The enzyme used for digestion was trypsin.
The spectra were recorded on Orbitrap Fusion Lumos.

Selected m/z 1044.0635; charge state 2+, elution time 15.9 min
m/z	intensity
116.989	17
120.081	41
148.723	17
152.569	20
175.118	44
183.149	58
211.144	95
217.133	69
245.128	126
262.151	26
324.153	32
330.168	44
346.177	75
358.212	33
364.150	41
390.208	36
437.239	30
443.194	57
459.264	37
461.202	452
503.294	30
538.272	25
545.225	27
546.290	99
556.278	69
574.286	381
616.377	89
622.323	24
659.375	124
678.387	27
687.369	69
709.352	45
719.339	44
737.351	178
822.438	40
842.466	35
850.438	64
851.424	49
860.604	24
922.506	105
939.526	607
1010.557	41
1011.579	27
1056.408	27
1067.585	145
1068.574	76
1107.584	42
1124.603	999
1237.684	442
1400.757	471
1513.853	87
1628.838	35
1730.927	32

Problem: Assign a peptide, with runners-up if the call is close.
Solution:
1. IPFTDIYIGGAPPEILQSR, probability 0.99

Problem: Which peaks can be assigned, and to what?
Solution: 175.12 y1, 262.15 y2, 390.21 y3, 503.29 y4, 616.38 y5, 842.47 y7, 939.53 y8, 1010.56 y9, 1067.59 y10, 1124.60 y11, 1237.68 y12, 1400.76 y13, 1513.85 y14, 1628.84 y15, 211.14 b2, 358.21 b3, 459.26 b4, 574.29 b5, 687.37 b6, 850.44 b7, 245.13 y2-17, 922.51 y8-17, 1107.58 y11-17, 556.28 b5-18, 183.15 a2, 546.29 a5, 659.38 a6, 822.44 a7, 324.15 internal-PPE, 330.17 internal-TDI, 346.18 internal-PFT, 364.15 internal-FTD, 437.24 internal-PPEI, 461.20 internal-PFTD, 737.35 internal-PFTDIY, 120.08 imm(F)

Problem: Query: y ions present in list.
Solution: y1, y2, y3, y4, y5, y7, y8, y9, y10, y11, y12, y13, y14 and y15.

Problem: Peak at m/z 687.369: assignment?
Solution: The signal at m/z 687.369 is annotated b6: the first 6 residues (IPFTDI), charge 1+.